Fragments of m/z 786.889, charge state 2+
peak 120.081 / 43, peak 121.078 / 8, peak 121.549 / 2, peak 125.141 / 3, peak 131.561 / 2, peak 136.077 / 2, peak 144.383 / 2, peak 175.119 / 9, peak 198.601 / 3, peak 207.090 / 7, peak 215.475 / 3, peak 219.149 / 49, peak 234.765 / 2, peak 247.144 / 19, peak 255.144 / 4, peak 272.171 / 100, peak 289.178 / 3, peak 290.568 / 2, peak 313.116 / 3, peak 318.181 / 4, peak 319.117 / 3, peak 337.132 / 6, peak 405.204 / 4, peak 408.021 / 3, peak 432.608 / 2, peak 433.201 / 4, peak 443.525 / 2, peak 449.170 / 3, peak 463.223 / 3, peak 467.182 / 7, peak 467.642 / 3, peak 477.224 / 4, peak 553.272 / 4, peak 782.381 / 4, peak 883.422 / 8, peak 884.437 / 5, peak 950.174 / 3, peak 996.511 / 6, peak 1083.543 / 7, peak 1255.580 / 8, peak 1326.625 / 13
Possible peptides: {"FVAGDSLTFTFDPR": "99%"}
Modifications: none; Calculated mass: 1571.7620 Da; Bonds covered: 8 of 13; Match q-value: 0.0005; Protein match: Phytocyanin domain-containing protein (LOC112277590, A0A7I4CP28); Position in protein: 74-87; Observed mass: 1571.763 Da
Peak assignments: 272.171 y2, 219.149 a2, 120.081 imm. F, 247.144 b2, 1326.625 y12, 175.119 y1, 1255.580 y11, 883.422 y7, 1083.543 y9, 996.511 y8, 782.381 y6, 318.181 b3, 255.144 y2-NH3

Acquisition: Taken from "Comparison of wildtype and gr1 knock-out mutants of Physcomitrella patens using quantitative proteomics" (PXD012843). Sampled organism(s): Physcomitrium patens. Experimental condition: material: protonema; treatment: low light; mixed genotypes: wild type background (plastid roGFP2 sensor line) and gr1 knockout. Protease: trypsin. Recorded with HCD fragmentation (instrument: Q Exactive).